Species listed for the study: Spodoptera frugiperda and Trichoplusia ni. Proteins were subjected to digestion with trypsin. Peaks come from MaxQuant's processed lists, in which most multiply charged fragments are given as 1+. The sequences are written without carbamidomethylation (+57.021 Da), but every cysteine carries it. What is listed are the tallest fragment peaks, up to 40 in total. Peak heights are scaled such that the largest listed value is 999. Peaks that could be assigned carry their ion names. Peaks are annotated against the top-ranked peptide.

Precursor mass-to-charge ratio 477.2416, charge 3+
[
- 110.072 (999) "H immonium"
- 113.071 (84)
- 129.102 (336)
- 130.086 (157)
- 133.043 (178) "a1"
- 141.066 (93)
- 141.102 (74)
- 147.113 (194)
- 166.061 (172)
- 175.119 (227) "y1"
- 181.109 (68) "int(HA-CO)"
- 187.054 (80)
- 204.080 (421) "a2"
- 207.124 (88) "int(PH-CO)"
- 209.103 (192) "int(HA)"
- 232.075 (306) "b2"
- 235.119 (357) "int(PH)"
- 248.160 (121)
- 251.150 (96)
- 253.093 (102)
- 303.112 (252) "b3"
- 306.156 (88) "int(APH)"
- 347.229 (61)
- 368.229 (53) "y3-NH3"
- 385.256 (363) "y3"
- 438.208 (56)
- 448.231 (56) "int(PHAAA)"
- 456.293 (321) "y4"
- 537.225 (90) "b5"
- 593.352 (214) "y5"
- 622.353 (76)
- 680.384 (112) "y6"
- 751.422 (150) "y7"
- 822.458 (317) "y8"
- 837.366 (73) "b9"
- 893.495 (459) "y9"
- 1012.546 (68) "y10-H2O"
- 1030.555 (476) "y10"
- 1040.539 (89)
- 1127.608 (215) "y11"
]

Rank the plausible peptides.
CAAPHAAASHAPLR (very strong, 99%)

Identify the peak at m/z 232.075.
m/z 232.075 is due to b2, that is, the first 2 residues (CA), charge 1+.

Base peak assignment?
m/z: 110.072 | Ion: H immonium | Description: the immonium ion of histidine

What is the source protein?
Integrator complex subunit 1 isoform X1 (LOC118275732, A0A9R0EVC6, Spodoptera frugiperda), residues 1888 to 1901.

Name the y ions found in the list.
y1, y3, y4, y5, y6, y7, y8, y9, y10 and y11.